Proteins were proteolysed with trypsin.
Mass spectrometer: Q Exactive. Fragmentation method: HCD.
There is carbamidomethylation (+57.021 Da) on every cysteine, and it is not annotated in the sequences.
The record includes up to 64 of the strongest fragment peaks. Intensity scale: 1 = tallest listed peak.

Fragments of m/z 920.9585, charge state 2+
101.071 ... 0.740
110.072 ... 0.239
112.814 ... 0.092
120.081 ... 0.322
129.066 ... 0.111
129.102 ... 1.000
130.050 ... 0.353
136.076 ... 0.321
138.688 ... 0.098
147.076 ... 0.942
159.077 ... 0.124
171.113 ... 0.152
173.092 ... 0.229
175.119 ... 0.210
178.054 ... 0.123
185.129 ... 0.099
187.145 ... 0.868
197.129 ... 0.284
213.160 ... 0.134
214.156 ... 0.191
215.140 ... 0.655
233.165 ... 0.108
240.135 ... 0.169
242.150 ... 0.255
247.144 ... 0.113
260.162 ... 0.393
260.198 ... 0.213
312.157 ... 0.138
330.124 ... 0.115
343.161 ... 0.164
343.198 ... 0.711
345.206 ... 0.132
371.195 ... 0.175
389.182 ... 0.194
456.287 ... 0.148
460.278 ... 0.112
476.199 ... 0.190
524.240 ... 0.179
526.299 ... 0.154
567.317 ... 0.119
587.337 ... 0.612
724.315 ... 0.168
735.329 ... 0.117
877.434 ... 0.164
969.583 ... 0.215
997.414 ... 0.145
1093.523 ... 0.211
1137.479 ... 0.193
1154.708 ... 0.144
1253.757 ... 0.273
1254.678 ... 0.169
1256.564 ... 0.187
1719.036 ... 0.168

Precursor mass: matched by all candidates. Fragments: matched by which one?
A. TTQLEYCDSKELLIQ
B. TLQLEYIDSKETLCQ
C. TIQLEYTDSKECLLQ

The answer is C, TIQLEYTDSKECLLQ. Tally of matched b and y ions: 2 for A, 6 for B and 8 for C.

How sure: 99%
Peak labels:
- y(1), 147.076
- y(2), 260.162
- y(7), 877.434
- y(9), 1093.523
- y(10), 1256.564
- b(2), 215.140
- b(3), 343.198
- b(4), 456.287
- y(1)-H2O, 129.066
- y(1)-NH3, 130.050
- y(2)-H2O, 242.150
- b(2)-H2O, 197.129
- b(5)-H2O, 567.317
- a(2), 187.145
- QLE internal, 371.195
- imm(Q), 101.071
- imm(Y), 136.076